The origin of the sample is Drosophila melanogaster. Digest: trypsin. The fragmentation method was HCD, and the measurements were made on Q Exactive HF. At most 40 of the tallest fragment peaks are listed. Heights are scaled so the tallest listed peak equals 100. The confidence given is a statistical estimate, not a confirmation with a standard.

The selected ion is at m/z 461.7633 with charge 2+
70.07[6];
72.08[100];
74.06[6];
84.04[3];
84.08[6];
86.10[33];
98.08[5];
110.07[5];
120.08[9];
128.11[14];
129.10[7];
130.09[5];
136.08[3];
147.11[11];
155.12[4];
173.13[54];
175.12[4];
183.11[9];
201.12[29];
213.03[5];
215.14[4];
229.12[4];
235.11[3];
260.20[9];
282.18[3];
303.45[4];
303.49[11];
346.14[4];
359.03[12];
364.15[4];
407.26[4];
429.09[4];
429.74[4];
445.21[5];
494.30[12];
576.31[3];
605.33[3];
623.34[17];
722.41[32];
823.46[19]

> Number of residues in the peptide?
8 residues.

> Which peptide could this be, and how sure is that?
VTVESFLK (prob. 90%)

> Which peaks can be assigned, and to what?
imm V (72.08), imm T (74.06), imm E-H2O (84.04), imm K-NH3 (84.08), imm L/I (86.10), imm F (120.08), y1-H2O (129.10), y1-NH3 (130.09), y1 (147.11), a2 (173.13), b2-H2O (183.11), b2 (201.12), int(VE) (229.12), int(SF) (235.11), y2 (260.20), b3-H2O (282.18), int(ESF-H2O) (346.14), int(ESF) (364.15), y3 (407.26), y4 (494.30), y5-H2O (605.33), y5 (623.34), y6 (722.41), y7 (823.46)

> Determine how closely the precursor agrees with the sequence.
Taking 461.7658 as the calculated m/z, the error equals -5.5 ppm.